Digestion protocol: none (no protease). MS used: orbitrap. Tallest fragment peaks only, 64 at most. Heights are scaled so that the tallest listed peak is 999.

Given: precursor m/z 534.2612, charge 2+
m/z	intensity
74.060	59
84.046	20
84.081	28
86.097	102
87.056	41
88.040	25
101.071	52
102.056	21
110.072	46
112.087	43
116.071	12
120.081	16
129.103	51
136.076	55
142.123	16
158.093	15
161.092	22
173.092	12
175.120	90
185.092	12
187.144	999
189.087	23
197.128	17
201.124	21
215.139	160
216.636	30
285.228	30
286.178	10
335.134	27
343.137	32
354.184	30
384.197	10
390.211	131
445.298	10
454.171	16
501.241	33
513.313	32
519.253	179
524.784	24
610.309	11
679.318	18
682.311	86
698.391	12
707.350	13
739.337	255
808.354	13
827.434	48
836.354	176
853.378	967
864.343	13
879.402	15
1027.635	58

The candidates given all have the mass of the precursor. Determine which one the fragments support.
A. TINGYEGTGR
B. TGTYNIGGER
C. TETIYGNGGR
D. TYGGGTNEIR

Selected: A, TINGYEGTGR.

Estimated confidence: secure, 99%
Identified fragments: 74.060 is a1; 84.046 is imm. E-H2O; 86.097 is imm. L/I; 87.056 is imm. N; 102.056 is imm. E; 112.087 is imm. R-NH3; 136.076 is imm. Y; 158.093 is y1-NH3; 175.120 is y1; 187.144 is a2; 197.128 is b2-H2O; 215.139 is b2; 335.134 is int NGY; 390.211 is y4; 501.241 is y5-H2O; 519.253 is y5; 682.311 is y6; 739.337 is y7; 836.354 is y8-NH3; 853.378 is y8